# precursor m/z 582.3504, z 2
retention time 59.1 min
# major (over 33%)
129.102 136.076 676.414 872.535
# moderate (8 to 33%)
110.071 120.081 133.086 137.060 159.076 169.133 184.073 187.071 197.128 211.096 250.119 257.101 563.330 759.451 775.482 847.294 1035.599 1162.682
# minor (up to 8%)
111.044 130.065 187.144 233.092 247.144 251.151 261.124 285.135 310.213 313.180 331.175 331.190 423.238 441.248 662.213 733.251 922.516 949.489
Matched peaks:
y7 872.535
Y immonium 136.076
y5 676.414
F immonium 120.081
y6 775.482
y4 563.330
y8 1035.599
int PVL 310.213
Peptide candidates:
  KYPVLFQRI (secure)
Theoretical neutral mass: 1162.6863 Da | Intensity explained: 40% | Cleavages seen: 5 of 8 | From protein: A-kinase anchor protein 13 (AKAP13, Q12802) | Measured neutral mass: 1162.686 Da

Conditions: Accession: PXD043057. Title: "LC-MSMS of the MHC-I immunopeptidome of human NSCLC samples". Source species: Homo sapiens. Conditions of this sample: material: lung tumor tissue; clinical group: non-small cell lung carcinoma; extract: MHC class I immunoprecipitation (W6/32), eluted peptides. Prep note: protease digestion skipped. MS instrument: orbitrap.